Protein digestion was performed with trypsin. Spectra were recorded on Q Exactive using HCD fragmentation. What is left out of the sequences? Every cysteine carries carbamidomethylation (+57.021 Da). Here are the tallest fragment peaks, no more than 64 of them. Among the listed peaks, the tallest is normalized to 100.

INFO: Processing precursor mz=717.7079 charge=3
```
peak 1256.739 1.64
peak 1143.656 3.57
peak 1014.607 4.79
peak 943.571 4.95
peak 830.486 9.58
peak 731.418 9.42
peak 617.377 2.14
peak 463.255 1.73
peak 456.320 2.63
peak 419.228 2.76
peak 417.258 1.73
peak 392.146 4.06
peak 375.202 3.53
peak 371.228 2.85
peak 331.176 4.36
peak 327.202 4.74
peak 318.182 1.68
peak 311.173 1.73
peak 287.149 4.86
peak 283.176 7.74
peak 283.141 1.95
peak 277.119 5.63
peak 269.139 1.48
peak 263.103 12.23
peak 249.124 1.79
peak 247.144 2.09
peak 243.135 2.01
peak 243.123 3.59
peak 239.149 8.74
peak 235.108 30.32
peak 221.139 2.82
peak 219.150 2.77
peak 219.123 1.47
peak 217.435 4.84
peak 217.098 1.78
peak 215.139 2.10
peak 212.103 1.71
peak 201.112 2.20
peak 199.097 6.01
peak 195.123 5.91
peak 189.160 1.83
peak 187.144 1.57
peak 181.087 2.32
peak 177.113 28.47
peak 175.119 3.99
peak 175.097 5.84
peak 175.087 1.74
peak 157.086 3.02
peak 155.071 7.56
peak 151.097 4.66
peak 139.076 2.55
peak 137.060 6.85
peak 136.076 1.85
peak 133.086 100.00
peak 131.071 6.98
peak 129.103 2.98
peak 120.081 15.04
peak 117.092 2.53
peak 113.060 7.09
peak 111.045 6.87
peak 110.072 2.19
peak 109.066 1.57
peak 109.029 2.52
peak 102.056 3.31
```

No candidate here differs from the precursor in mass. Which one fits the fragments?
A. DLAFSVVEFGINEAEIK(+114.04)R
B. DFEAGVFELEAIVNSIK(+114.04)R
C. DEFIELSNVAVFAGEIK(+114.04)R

B, DFEAGVFELEAIVNSIK(+114.04)R. Count the b and y ions that match: 2 for A, 11 for B and 3 for C.

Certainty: 0.99
Ions assigned: 102.06 imm. E, 120.08 imm. F, 175.12 y1, 235.11 a2, 263.10 b2, 327.20 internal IVN, 375.20 internal AGVF, 392.15 b3, 417.26 y2, 617.38 y4, 731.42 y5, 830.49 y6, 943.57 y7, 1014.61 y8, 1143.66 y9, 1256.74 y10